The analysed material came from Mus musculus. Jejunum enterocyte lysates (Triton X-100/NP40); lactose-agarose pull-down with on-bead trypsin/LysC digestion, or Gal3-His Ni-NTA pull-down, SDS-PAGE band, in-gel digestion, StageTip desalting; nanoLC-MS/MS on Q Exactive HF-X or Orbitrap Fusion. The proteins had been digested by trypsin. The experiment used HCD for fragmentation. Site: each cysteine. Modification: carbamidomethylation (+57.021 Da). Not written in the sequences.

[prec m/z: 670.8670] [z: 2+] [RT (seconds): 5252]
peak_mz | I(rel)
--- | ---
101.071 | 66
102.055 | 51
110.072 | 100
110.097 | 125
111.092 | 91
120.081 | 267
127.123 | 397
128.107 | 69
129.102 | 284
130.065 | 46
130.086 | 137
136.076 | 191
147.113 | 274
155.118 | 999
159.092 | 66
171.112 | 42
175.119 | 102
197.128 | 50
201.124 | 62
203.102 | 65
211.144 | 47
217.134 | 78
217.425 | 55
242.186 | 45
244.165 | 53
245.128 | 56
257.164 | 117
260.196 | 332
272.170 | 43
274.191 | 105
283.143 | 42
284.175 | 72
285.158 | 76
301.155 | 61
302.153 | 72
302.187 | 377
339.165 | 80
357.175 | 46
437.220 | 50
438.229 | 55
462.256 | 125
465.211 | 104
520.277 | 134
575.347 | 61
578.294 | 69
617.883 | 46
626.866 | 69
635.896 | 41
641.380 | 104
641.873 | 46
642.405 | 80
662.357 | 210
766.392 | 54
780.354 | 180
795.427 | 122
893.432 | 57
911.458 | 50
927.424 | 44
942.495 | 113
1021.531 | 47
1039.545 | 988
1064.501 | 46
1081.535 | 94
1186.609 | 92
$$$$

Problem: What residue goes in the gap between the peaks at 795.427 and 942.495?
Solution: Between the peaks lies a gap of 147.068, matching phenylalanine (F), for which the residue mass is 147.068.

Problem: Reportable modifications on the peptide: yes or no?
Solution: Yes. On the peptide: an acetaldehyde adduct on the N-terminus.

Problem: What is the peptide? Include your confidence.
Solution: (+26)-KFPFGYISDLK, high, 90%

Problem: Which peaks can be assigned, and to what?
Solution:
147.113	y1
260.196	y2
462.256	y4
575.347	y5
795.427	y7
942.495	y8
1039.545	y9
520.277	y9++
1186.609	y10
155.118	b1
302.187	b2
766.392	b6
1081.535	b9
129.102	y1-H2O
130.086	y1-NH3
242.186	y2-H2O
1021.531	y9-H2O
284.175	b2-H2O
285.158	b2-NH3
1064.501	b9-NH3
127.123	a1
274.191	a2
662.357	p-NH3++
201.124	internal IS
217.134	internal FP-CO
245.128	internal FP
465.211	internal PFGY
578.294	internal PFGYI
120.081	Imm-F
136.076	Imm-Y

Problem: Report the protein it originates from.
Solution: Leukocyte elastase inhibitor A (Serpinb1a, Q9D154), residues 203 to 213; the same sequence is also encoded elsewhere (other genes: 1).

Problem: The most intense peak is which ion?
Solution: m/z 155.118 is due to b1, that is, the first residue (K), charge 1+.

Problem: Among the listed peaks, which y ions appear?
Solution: y1, y2, y4, y5, y7, y8, y9 and y10.

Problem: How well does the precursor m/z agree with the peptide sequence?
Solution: With a calculated m/z of 670.8661, the error comes to +1.4 ppm.